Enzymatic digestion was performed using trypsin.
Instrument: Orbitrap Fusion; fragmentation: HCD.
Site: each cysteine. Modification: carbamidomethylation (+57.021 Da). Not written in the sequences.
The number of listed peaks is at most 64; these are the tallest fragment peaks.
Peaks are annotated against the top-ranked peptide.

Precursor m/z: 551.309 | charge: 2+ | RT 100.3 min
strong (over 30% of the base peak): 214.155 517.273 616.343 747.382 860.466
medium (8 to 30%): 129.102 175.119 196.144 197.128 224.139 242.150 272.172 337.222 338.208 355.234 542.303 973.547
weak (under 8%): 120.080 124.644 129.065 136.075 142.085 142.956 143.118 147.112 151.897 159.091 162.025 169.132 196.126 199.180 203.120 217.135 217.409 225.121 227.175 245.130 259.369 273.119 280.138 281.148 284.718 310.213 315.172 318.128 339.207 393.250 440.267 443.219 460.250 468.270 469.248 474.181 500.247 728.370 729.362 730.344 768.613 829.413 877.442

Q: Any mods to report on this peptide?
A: No, none to report.

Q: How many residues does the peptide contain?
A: Length: 10 residues.

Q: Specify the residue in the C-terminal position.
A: Arginine, symbol R.

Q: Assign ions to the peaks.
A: 175.119 = y1; 460.250 = y4; 517.273 = y5; 616.343 = y6; 747.382 = y7; 860.466 = y8; 973.547 = y9; 242.150 = b2; 355.234 = b3; 273.119 = y2-NH3; 500.247 = y5-NH3; 224.139 = b2-H2O; 225.121 = b2-NH3; 337.222 = b3-H2O; 338.208 = b3-NH3; 469.248 = b4-NH3; 214.155 = a2; 542.303 = precursor-H2O(2+); 199.180 = LL-CO internal; 217.135 = LM-CO internal; 227.175 = LL internal; 245.130 = LM internal

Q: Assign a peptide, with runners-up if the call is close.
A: QLLMVGGLDR - 0.99

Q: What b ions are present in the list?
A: b2 and b3.

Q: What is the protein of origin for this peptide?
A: Aspartate--tRNA ligase, mitochondrial (DARS2, Q6PI48), residues 248 to 257.

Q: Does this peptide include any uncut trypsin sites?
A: Missed sites: 0.